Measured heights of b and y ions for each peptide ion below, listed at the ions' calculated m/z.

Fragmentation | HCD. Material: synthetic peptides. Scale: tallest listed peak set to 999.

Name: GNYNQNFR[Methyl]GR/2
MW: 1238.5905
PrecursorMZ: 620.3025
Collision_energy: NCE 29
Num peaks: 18
172.072 999 b2
175.119 430 y1
232.140 809 y2
332.188 70 y5^2
335.135 460 b3
396.217 260 y6^2
402.257 60 y3
449.178 270 b4
453.239 460 y7^2
534.770 729 y8^2
549.326 110 y4
577.237 220 b5
591.792 90 y9^2
663.369 100 y5
838.348 70 b7
905.470 100 y7
1008.465 110 b8
1065.486 220 b9

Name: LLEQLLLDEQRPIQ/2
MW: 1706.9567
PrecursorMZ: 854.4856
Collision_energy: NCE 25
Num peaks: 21
147.076 130 y1
227.175 300 b2
356.218 110 b3
357.213 430 y3
484.277 410 b4
513.314 160 y4
597.361 490 b5
641.373 569 y5
676.383 110 b11^2
676.880 150 y11^2
710.445 390 b6
770.416 300 y6
797.944 140 y13^2
823.529 180 b7
885.442 789 y7
998.527 999 y8
1111.611 929 y9
1224.695 340 y10
1351.758 260 b11
1352.753 260 y11
1481.796 110 y12

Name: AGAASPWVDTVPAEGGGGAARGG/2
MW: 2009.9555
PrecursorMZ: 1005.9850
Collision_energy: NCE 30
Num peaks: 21
200.103 60 b3
271.140 20 b4
358.172 50 b5
360.199 20 y4
455.225 20 b6
545.279 10 y7
602.300 20 y8
641.304 40 b7
659.322 130 y9
740.373 60 b8
788.365 30 y10
827.403 90 y18^2
855.400 20 b9
859.402 20 y11
956.447 999 b10
1055.516 110 b11
1156.571 120 y14
1271.597 230 y15
1370.666 110 y16
1556.745 30 y17
1653.798 80 y18

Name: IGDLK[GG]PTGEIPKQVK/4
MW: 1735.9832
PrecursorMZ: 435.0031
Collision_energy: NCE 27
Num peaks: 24
147.113 30 y1
171.113 80 b2
246.181 10 y2
286.140 190 b3
300.197 40 y5^2
321.184 70 b5^2
356.739 30 y6^2
366.217 230 y10^3
374.240 20 y3
399.224 90 b4
446.930 40 y11^3
449.771 70 y8^2
484.624 40 y12^3
500.295 160 y9^2
502.335 10 y4
522.966 40 y13^3
541.974 80 y14^3
548.822 999 y10^2
599.388 220 y5
641.362 60 b5
669.891 50 y11^2
712.472 40 y6
898.536 70 y8
999.583 50 y9

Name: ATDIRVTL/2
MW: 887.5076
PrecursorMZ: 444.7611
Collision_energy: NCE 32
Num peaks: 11
132.102 70 y1
173.092 240 b2
233.150 50 y2
279.156 10 b5^2
288.119 70 b3
488.319 160 y4
557.304 60 b5
601.403 649 y5
656.373 60 b6
716.430 999 y6
757.420 30 b7

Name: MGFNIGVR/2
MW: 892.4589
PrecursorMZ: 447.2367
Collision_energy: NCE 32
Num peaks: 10
175.119 180 y1
189.069 170 b2
274.187 30 y2
331.209 370 y3
336.138 60 b3
444.293 220 y4
450.181 20 b4
558.336 440 y5
705.404 290 y6
762.426 999 y7

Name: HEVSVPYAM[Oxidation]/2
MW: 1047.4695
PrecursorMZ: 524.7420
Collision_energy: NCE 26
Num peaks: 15
166.053 999 y1
237.090 879 y2
267.109 130 b2
325.169 220 b6^2
366.177 140 b3
400.154 80 y3
406.701 50 b7^2
442.219 100 b8^2
453.209 100 b4
497.206 859 y4
552.278 779 b5
596.275 10 y5
649.330 50 b6
812.394 440 b7
883.431 450 b8

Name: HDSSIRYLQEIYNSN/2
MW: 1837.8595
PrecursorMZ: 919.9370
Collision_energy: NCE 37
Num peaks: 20
133.061 30 y1
220.093 40 y2
253.093 639 b2
334.136 40 y3
340.125 50 b3
427.157 40 b4
430.206 40 b7^2
486.749 50 b8^2
550.778 370 b9^2
615.299 999 b10^2
671.841 150 b11^2
696.342 50 b6
753.373 50 b12^2
859.406 60 b7
972.490 110 b8
1100.548 150 b9
1229.591 529 b10
1342.675 60 b11
1586.781 70 y13
1701.808 40 y14

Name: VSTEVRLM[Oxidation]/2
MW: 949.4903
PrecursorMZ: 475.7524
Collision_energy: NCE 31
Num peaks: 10
166.053 80 y1
187.108 290 b2
279.137 70 y2
382.702 40 y6^2
435.238 220 y3
534.307 869 y4
663.349 629 y5
672.367 30 b6
764.397 899 y6
851.429 999 y7

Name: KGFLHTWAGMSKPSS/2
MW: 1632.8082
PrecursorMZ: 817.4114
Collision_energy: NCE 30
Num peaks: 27
193.082 60 y2
290.135 999 y3
333.192 30 b3
418.230 100 y4
446.276 100 b4
499.764 40 b9^2
505.262 50 y5
583.335 270 b5
608.800 60 b11^2
636.302 20 y6
672.848 160 b12^2
684.383 110 b6
693.324 50 y7
721.374 120 b13^2
753.364 40 y14^2
764.361 50 y8
764.890 80 b14^2
870.462 120 b7
941.499 150 b8
950.440 70 y9
998.521 70 b9
1051.488 90 y10
1129.561 210 b10
1188.547 70 y11
1216.593 170 b11
1301.631 20 y12
1344.688 230 b12

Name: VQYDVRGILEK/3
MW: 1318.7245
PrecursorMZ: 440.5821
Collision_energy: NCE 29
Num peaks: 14
147.113 210 y1
228.134 210 b2
276.155 80 y2
358.227 20 y6^2
389.239 50 y3
407.761 619 y7^2
465.274 110 y8^2
506.225 20 b4
546.806 999 y9^2
559.345 20 y5
610.835 509 y10^2
715.446 10 y6
814.515 40 y7
929.541 60 y8

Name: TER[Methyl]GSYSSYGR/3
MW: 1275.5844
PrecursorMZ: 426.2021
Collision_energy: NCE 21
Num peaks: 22
175.119 20 y1
198.106 60 y3^2
201.111 10 b3^2
231.098 20 b2
232.140 270 y2
241.622 190 y4^2
273.138 60 b5^2
285.138 250 y5^2
354.669 110 b6^2
366.669 90 y6^2
395.204 649 y3
398.185 180 b7^2
410.185 20 y7^2
441.701 40 b8^2
482.236 999 y4
545.268 300 b5
569.268 939 y5
588.276 150 y10^2
708.331 470 b6
732.331 50 y6
795.363 150 b7
882.395 80 b8

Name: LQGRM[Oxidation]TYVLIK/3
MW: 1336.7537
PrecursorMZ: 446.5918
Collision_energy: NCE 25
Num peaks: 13
147.113 120 y1
242.150 110 b2
260.197 70 y2
301.658 10 b5^2
373.281 40 y3
433.713 20 b7^2
472.349 50 y4
483.247 60 b8^2
548.813 999 y9^2
612.842 769 y10^2
635.413 20 y5
965.487 40 b8
1078.571 30 b9